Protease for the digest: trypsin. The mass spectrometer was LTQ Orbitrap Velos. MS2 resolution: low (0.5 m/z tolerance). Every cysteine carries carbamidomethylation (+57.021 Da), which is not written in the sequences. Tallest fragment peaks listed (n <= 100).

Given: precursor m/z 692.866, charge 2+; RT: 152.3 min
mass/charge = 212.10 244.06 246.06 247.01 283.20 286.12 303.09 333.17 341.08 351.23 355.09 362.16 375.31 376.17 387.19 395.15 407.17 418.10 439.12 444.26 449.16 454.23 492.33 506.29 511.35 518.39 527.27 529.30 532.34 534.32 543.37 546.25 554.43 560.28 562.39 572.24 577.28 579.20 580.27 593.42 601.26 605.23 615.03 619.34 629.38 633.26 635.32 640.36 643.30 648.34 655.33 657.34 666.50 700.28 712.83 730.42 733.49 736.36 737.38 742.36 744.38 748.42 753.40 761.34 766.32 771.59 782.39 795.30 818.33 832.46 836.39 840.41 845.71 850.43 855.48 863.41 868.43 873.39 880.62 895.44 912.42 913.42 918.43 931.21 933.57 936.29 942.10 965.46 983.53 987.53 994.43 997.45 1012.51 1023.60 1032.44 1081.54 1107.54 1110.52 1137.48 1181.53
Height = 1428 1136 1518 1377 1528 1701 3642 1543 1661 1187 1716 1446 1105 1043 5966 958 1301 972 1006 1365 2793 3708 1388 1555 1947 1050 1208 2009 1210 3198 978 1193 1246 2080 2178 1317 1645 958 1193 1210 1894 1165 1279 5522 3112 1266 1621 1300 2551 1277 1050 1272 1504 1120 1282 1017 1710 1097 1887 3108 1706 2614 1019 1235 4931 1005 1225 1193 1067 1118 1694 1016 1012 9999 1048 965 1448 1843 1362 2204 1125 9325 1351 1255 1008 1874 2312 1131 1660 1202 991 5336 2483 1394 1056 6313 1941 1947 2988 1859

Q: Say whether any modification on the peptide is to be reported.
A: No.

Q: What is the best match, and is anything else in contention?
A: GDVTVFFGLSGTGK [confident]

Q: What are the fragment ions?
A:
244.06 → a3
355.09 → b4-H2O
362.16 → y4
449.16 → y5
454.23 → b5-H2O
562.39 → y6
601.26 → b6-H2O or y7-H2O
619.34 → y7
766.32 → y8
895.44 → y9-H2O
913.42 → y9
918.43 → b9-H2O
1012.51 → y10
1181.53 → b12

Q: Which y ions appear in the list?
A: y4, y5, y6, y7, y8, y9 and y10.